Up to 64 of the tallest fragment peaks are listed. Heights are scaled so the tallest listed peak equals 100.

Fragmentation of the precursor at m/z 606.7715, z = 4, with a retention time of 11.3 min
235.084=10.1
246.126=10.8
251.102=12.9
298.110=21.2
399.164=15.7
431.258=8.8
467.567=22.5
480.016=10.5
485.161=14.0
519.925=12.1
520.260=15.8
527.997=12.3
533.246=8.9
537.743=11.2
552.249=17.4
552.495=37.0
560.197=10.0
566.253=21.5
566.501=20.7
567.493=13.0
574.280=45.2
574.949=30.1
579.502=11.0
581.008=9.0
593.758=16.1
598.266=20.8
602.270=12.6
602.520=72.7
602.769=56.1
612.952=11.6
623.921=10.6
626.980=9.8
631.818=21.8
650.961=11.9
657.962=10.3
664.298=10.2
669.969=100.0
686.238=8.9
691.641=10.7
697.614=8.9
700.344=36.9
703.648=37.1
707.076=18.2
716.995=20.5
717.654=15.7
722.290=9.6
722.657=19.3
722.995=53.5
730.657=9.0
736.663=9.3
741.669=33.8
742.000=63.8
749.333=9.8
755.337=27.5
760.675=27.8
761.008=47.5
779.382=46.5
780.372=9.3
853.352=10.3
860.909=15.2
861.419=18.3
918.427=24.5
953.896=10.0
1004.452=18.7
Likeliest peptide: GSGGGTGDDYGTHNTRGGGGMTGAVGK
Probability correct: 0.90
Also possible: none in contention
Mods: none; Molecular formula: C95H150N34O39S; Monoisotopic mass: 2423.0520 Da; Matched intensity: 56%; Organism: Cicer arietinum; Order taken from the database: G1-S2, G11-T12, N14-T22, G23-K27
Assignments: 431.26 = y5; 631.82 = y14++; 700.34 = y15++; 779.38 = y17++; 519.93 = y17+++; 860.91 = y18++; 574.28 = y18+++; 918.43 = y19++; 650.96 = y20+++; 1004.45 = y21++; 669.97 = y21+++; 703.65 = y22+++; 722.66 = y23+++; 741.67 = y24+++; 760.68 = y25+++; 298.11 = b5-H2O; 399.16 = b6-H2O; 686.24 = b9-H2O; 602.27 = precursor-H2O++++; 602.52 = precursor-NH3++++; 520.26 = y17+++ 13C; 602.77 = precursor-NH3++++ 13C; 742.00 = y24+++ 13C; 761.01 = y25+++ 13C

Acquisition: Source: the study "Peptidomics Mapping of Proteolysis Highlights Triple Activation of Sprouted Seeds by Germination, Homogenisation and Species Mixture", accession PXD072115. The study examines how germination, homogenisation of sprouts and co-incubation of homogenates from different species enhance proteolysis of seed proteins. Peptides released from chickpea, lentil, mung bean and broccoli were profiled in soaked seeds, sprouted seeds, and homogenised sprouts incubated alone or mixed with other species. For these measurements the instrument was timsTOF Pro.